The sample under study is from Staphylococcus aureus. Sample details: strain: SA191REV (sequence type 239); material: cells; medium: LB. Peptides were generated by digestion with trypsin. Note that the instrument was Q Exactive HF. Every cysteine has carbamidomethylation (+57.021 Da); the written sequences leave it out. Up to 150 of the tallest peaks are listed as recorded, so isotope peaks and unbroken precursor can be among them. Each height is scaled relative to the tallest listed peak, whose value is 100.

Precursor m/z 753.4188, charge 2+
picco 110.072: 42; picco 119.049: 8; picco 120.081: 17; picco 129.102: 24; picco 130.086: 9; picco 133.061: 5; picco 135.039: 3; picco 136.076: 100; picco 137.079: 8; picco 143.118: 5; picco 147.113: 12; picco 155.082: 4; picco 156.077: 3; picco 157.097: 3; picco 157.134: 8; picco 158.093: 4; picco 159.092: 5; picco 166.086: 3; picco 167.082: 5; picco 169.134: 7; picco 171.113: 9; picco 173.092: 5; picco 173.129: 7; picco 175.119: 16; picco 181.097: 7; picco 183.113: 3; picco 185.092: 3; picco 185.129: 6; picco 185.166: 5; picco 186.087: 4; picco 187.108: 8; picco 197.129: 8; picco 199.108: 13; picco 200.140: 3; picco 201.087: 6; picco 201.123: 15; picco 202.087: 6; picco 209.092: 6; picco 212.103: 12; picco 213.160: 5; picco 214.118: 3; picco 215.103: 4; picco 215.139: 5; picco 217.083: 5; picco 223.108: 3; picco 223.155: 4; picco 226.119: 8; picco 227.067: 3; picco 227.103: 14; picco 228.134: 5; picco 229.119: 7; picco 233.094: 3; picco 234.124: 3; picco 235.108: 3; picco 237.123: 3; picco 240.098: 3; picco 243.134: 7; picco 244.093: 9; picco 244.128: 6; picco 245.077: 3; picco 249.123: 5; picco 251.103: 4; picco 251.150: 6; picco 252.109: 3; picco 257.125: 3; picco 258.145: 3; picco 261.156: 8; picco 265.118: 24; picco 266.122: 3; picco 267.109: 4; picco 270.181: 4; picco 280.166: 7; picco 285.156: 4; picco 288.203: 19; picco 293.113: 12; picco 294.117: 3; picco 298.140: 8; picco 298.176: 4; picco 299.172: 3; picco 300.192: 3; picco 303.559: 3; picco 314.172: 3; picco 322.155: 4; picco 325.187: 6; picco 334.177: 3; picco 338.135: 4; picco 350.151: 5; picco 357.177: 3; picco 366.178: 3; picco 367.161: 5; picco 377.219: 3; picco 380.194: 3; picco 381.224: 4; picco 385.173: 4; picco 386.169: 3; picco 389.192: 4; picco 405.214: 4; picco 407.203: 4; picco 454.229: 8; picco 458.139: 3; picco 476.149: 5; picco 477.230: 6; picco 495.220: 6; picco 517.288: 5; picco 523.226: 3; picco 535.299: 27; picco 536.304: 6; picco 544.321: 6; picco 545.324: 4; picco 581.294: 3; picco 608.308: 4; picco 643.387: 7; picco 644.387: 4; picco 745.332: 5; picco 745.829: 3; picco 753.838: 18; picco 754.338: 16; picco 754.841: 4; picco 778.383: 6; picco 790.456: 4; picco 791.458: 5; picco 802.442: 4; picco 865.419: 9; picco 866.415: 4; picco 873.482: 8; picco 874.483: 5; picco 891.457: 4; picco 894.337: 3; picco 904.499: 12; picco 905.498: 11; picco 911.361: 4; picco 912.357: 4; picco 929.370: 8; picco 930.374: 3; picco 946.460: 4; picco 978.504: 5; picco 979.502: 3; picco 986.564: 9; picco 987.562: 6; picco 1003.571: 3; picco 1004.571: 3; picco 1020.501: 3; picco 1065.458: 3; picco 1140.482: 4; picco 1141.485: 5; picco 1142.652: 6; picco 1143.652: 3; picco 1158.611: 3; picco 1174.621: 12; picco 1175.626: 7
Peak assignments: Y immonium (136.08), Y immonium isotope (137.08), y1-NH3 (158.09), y1 (175.12), a2 (223.11), b2-H2O (233.09), b2 (251.10), internal SIG (258.15), internal IGV (270.18), y2 (288.20), internal ALN (299.17), y7 (802.44), y8 (873.48), y8 isotope (874.48), y9 (986.56), y9 isotope (987.56), y11 (1142.65), y11 isotope (1143.65)
First choice: YSIGVIALNATDIR (prob. 0.98)
Mods: none
Elemental formula: C67H112N18O21
Calculated mass: 1504.8249 Da
Precursor error: -1.3 ppm
Intensity explained: 20%
Backbone bonds with an ion: 7 of 13
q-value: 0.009
Precursor neutral mass: 1504.823 Da
Stretches of unproven order: Y1-S2, G4-V5, L8-D12